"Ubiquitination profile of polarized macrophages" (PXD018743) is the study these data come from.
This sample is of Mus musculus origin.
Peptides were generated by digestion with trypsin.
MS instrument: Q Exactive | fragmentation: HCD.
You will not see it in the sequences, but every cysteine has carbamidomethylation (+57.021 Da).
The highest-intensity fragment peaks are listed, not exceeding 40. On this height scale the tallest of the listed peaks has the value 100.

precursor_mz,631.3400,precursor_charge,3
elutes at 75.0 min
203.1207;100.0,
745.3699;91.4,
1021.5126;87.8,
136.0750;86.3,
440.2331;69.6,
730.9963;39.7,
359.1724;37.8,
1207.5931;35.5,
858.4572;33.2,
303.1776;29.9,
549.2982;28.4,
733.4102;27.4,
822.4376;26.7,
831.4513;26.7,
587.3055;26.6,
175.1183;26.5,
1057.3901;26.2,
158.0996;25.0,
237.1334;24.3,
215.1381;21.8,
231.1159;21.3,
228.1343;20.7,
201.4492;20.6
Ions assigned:
- 175.1183: y1 +R
- 303.1776: y3 +AG
- 440.2331: y4 +H
- 587.3055: y5 +F
- 745.3699: y7 +SA
- 858.4572: y8 +L
- 1021.5126: y9 +Y
- 1207.5931: y10 +W
- 831.4513: y14++
- 231.1159: b2 +MV
- 359.1724: b3 +Q
- 203.1207: a2
- 228.1343: internal VQ
- 136.0750: imm(Y)
Sequence: MVQVVKWYLSAFHAGR
Probability: 99%
PTMs: none
Chemical formula: C89H134N24O20S
Calculated monoisotopic mass: 1890.9927 Da
Precursor error: +2.9 ppm
Bond coverage: 10 of 15
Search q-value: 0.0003
Protein match: Oxysterol-binding protein-related protein 9 (Osbpl9, A2A8Z1)
Protein positions: 430-445
Neutral mass: 1890.998 Da